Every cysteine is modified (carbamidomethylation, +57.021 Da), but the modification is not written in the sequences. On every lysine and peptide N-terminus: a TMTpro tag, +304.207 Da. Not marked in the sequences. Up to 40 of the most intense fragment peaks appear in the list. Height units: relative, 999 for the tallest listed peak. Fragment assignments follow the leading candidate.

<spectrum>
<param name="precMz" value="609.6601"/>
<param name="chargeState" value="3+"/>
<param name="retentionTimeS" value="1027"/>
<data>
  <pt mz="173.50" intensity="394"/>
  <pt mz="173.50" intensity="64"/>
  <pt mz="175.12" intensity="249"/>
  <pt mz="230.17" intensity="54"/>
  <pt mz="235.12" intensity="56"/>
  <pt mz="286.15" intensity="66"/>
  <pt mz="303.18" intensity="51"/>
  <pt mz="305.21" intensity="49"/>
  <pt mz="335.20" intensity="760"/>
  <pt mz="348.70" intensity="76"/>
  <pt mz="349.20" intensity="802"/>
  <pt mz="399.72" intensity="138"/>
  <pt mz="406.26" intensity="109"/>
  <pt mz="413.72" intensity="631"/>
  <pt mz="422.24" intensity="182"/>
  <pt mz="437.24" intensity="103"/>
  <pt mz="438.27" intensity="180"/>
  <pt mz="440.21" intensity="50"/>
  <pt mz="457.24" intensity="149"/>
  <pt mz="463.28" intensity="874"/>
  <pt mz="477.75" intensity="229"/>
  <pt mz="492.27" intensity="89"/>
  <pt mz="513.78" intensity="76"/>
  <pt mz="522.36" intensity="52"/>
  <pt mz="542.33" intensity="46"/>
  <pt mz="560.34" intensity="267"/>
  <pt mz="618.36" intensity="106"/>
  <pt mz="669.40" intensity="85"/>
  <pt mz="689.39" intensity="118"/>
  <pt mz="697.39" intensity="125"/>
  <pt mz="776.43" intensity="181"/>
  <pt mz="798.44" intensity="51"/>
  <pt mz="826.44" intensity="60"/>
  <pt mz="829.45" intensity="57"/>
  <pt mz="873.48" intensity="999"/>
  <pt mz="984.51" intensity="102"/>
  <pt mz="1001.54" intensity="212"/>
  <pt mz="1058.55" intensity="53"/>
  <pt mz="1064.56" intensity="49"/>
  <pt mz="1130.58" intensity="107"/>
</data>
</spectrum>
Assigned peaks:
175.12 y1
235.12 internal-PH
286.15 y2-17
303.18 y2
305.21 cleaved tag
349.20 b4^2+
406.26 b1
413.72 b5^2+
437.24 y8^2+
463.28 b2
477.75 b6^2+
492.27 y9-18^2+
542.33 b3-18
560.34 b3
618.36 y5
669.40 a4
689.39 y6
697.39 b4
776.43 y7
798.44 a5
826.44 b5
873.48 y8
984.51 y9-17
1001.54 y9
1130.58 y10
Call: TGPHEQPSATTLQR, probability 99%
PTMs: only the fixed ones
Elemental formula: C71[13C]7H128N22[15N]2O26
Error: -1.2 ppm
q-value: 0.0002
Observed mass: 1825.958 Da

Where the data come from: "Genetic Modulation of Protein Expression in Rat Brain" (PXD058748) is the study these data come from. The biological material was derived from Rattus norvegicus. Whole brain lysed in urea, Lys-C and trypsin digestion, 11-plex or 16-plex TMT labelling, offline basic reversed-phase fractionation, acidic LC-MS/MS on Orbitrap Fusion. Conditions of this sample: material: whole brain. Digestion: trypsin. Note that the data were acquired on Orbitrap Fusion with HCD fragmentation.